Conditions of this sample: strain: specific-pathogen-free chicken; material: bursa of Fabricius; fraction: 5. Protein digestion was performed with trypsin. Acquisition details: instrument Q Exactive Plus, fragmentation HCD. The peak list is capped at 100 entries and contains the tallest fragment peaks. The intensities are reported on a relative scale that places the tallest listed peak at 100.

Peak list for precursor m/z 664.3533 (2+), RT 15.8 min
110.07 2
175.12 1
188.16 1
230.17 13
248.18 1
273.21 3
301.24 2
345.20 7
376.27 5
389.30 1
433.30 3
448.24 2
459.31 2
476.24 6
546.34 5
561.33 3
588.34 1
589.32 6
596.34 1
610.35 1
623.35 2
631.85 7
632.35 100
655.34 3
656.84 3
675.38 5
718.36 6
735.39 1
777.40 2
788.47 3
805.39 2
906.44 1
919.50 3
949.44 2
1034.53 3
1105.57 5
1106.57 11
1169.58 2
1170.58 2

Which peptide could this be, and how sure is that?
(+229.16)-DMIESM(+15.99)K(+229.16) - secure, 99%

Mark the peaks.
- intact tag, 230.17
- b1, 345.20
- y1, 376.27
- a2, 448.24
- y2-CH4SO, 459.31
- b2, 476.24
- y3-CH4SO, 546.34
- a3, 561.33
- b3, 589.32
- y3, 610.35
- precursor-CH4SO 2+, 632.35
- precursor-H2O 2+, 655.34
- y4-CH4SO, 675.38
- b4, 718.36
- a5, 777.40
- y5-CH4SO, 788.47
- b5, 805.39
- y6-CH4SO, 919.50